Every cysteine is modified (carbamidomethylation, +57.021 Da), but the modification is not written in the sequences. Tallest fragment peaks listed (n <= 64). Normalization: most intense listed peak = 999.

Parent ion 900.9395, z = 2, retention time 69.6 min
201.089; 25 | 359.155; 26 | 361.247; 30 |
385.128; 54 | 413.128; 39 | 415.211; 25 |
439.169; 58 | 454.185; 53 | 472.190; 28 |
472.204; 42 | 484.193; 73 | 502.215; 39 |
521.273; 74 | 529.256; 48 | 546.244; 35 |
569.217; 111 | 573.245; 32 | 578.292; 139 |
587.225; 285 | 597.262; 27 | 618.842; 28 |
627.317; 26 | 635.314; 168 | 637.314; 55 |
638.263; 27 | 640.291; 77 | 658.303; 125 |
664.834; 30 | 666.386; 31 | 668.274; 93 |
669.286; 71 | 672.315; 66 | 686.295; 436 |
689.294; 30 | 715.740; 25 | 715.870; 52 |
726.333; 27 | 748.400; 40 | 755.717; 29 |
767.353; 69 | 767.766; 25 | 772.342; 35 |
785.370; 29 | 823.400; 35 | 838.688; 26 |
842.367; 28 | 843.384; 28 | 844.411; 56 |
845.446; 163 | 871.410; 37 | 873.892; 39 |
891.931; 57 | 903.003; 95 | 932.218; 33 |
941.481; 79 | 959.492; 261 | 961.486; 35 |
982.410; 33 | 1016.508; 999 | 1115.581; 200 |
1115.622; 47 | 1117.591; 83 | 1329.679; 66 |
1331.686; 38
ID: (ac)-AAEGTDVVGGGPLGGCLTK
Assignment confidence: 99%
Modifications: acetylation on the N-terminus
Monoisotopic mass: 1799.8724 Da
Cleavages seen: 13 of 18
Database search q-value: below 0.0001
Protein match: Ethanolamine kinase (CHKB, A0A3Q1MPV1)
Organism: Bos taurus
Residues the ladder does not order: A2-G4, L17-K19
Annotated peaks:
359.155 → internal-AEGT
361.247 → y3
454.185 → b5-H2O
472.204 → b5
521.273 → y4
569.217 → b6-H2O
578.292 → y5
587.225 → b6
635.314 → y6
658.303 → a7
668.274 → b7-H2O
686.295 → b7
715.870 → y15^2+
748.400 → y7
767.353 → b8-H2O
785.370 → b8
844.411 → y18^2+
845.446 → y8
891.931 → p-H2O^2+
941.481 → y10-H2O
959.492 → y10
1016.508 → y11
1115.581 → y12
1329.679 → y14

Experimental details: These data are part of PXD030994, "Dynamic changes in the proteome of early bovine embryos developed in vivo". Species sampled: Bos taurus. Recorded for this sample: strain: Holstein (donor dams); material: pooled embryos; setting: developed in vivo; time: blastocyst. Protein cleavage by trypsin. MS used: timsTOF Pro.